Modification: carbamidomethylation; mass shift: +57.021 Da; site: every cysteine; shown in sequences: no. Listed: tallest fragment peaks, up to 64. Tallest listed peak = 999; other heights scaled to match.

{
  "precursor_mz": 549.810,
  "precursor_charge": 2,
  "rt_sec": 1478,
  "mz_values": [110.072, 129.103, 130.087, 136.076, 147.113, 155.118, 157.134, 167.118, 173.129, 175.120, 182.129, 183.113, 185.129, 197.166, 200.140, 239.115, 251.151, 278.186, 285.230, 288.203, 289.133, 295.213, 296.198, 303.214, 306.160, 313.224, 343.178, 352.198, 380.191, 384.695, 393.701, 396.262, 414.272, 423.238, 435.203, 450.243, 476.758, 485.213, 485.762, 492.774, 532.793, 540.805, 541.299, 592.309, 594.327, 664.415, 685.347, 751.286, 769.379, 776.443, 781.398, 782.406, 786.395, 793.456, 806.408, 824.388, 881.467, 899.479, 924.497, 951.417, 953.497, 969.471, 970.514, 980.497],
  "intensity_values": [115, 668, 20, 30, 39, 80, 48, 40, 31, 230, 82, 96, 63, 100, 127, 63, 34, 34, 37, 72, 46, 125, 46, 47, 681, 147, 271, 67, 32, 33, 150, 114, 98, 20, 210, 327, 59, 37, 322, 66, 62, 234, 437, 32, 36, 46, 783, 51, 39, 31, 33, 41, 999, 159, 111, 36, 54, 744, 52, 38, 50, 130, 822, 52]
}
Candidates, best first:
1. KALTHLEMR | confident, 99%
PTMs: none
Elemental formula: C47H83N15O13S
Intensity explained: 80%
Bonds covered: 7 of 8
Source protein: Metastasis-associated protein MTA2 (MTA2, O94776)
Protein positions: 618-626
Protein's organism: Homo sapiens
Observed mass: 1097.605 Da
What each peak is: 110.07 [H immonium], 157.13 [internal-AL-CO], 175.12 [y1], 182.13 [b2-H2O], 183.11 [b2-NH3], 185.13 [internal-AL], 200.14 [b2], 239.12 [internal-TH], 251.15 [internal-HL], 285.23 [a3], 289.13 [y2-NH3], 295.21 [b3-H2O], 296.20 [b3-NH3], 306.16 [y2], 313.22 [b3], 343.18 [y5^2+], 352.20 [internal-LTH], 380.19 [internal-HLE], 384.70 [y6-H2O^2+], 393.70 [y6^2+], 396.26 [b4-H2O], 414.27 [b4], 423.24 [internal-ALTH], 435.20 [y3], 450.24 [y7^2+], 476.76 [y8-H2O^2+], 485.76 [y8^2+], 540.81 [p-H2O^2+], 541.30 [p-NH3^2+], 664.42 [b6], 685.35 [y5], 786.40 [y6], 793.46 [b7], 881.47 [y7-H2O], 899.48 [y7], 924.50 [b8], 953.50 [y8-NH3], 970.51 [y8]

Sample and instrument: The sample was obtained from Homo sapiens. Peptides were produced with trypsin as the protease. MS/MS fragmentation: HCD.